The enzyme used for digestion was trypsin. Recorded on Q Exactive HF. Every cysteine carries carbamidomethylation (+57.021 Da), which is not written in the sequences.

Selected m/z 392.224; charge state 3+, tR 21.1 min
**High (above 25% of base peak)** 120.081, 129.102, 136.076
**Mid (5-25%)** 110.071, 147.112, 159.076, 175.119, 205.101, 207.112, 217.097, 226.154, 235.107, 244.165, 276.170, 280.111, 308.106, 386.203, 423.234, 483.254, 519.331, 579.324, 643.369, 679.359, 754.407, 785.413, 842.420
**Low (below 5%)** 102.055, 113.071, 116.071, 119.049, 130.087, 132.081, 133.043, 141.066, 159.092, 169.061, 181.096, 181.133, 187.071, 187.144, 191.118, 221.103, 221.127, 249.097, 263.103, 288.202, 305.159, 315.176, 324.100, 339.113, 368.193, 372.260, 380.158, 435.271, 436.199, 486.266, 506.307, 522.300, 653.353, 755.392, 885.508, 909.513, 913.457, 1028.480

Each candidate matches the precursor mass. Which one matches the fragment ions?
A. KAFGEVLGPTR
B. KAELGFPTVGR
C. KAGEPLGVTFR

C; KAGEPLGVTFR.

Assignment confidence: confident, 99%
Assigned peaks: 120.081 [b3-H2O^2]; 579.324 [y5]; 175.119 [y1]; 423.234 [y3]; 386.203 [b4]; 483.254 [b5]; 522.300 [y4]; 305.159 [y2-NH3]; 368.193 [b4-H2O]; 102.055 [E immonium]
Another precursor seems to contribute: FDAYCFKPK [z=3] - 147.112 [y1]; 244.165 [y2]; 263.103 [b2]; 372.260 [y3]; 519.331 [y4]; 679.359 [y5]; 842.420 [y6]; 913.457 [y7]; 1028.480 [y8]